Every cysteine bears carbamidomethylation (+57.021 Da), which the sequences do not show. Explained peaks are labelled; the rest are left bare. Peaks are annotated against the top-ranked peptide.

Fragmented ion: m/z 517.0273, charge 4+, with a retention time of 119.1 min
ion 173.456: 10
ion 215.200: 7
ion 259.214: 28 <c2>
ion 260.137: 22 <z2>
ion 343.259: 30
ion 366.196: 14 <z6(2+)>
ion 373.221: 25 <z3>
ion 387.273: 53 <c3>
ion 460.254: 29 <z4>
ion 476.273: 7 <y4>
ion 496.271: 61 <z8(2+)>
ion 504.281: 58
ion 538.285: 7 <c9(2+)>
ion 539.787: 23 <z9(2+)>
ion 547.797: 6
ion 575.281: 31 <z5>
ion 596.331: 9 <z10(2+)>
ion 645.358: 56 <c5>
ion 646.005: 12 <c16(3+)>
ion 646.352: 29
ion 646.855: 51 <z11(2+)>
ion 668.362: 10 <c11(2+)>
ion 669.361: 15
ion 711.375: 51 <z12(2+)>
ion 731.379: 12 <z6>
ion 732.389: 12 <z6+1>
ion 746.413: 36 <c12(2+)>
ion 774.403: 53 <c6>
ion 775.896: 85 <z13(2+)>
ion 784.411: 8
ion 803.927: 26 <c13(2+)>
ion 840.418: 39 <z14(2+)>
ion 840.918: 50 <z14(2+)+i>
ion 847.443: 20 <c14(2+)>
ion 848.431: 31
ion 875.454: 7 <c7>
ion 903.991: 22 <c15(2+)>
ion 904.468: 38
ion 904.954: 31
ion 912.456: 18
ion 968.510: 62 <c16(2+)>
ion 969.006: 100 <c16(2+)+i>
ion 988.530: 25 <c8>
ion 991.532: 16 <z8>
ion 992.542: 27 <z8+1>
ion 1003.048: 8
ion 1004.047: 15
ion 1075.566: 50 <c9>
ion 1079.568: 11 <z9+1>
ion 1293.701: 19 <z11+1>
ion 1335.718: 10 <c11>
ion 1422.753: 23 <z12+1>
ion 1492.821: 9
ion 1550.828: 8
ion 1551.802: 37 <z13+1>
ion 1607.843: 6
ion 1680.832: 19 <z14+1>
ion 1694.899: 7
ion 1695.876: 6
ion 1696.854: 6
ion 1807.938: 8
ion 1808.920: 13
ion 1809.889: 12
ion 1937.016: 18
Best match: LKQEEETLSFIRDSLEK - high, 99%
Molecular formula: C90H149N23O32 | Calculated monoisotopic mass: 2064.0739 Da | Matched intensity: 76% | Observed mass: 2064.080 Da | Residues whose order the peaks leave open: L1-K2, F10-I11

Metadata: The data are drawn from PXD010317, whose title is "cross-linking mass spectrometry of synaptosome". The sample material stems from Mus musculus. The sample: run type: fraction series; strain: C57BL/6; material: cerebellum; extract: synaptosome fraction; treatment: DSSO cross-linking; fraction: SCX fraction 19. The sample was digested using trypsin. Fragmentation by ETD; spectra measured on LTQ Orbitrap Elite.